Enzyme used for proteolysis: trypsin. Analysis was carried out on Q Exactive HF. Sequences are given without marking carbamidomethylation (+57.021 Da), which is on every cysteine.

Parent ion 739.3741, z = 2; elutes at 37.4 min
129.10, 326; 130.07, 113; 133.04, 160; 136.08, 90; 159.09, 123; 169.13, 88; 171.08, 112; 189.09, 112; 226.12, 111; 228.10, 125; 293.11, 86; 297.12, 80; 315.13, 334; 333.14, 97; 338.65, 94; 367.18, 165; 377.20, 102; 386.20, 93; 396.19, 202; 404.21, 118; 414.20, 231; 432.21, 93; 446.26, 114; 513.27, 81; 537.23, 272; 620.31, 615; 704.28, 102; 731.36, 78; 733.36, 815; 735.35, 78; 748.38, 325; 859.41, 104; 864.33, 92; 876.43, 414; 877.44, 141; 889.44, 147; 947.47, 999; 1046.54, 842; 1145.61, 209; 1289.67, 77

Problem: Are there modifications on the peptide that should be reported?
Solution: None to report.

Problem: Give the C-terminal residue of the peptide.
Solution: Arginine, written R.

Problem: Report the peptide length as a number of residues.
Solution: 15 residues long.

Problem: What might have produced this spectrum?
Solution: STGSVVAQQPFGGSR
Probability correct: 99%

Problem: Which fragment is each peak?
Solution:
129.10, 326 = none; 130.07, 113 = none; 133.04, 160 = none; 136.08, 90 = none; 159.09, 123 = none; 169.13, 88 = none; 171.08, 112 = b2-H2O; 189.09, 112 = b2; 226.12, 111 = internal QP; 228.10, 125 = b3-H2O; 293.11, 86 = none; 297.12, 80 = none; 315.13, 334 = b4-H2O; 333.14, 97 = b4; 338.65, 94 = none; 367.18, 165 = none; 377.20, 102 = none; 386.20, 93 = none; 396.19, 202 = none; 404.21, 118 = a5; 414.20, 231 = b5-H2O; 432.21, 93 = b5; 446.26, 114 = none; 513.27, 81 = b6-H2O; 537.23, 272 = none; 620.31, 615 = y6; 704.28, 102 = none; 731.36, 78 = y7-NH3; 733.36, 815 = none; 735.35, 78 = none; 748.38, 325 = y7; 859.41, 104 = y8-NH3; 864.33, 92 = none; 876.43, 414 = y8; 877.44, 141 = none; 889.44, 147 = none; 947.47, 999 = y9; 1046.54, 842 = y10; 1145.61, 209 = y11; 1289.67, 77 = y13

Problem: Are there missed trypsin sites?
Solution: None present.

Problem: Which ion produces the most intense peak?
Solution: The annotation at m/z 947.47 is y9, which stands for the last 9 residues (AQQPFGGSR), charge 1+.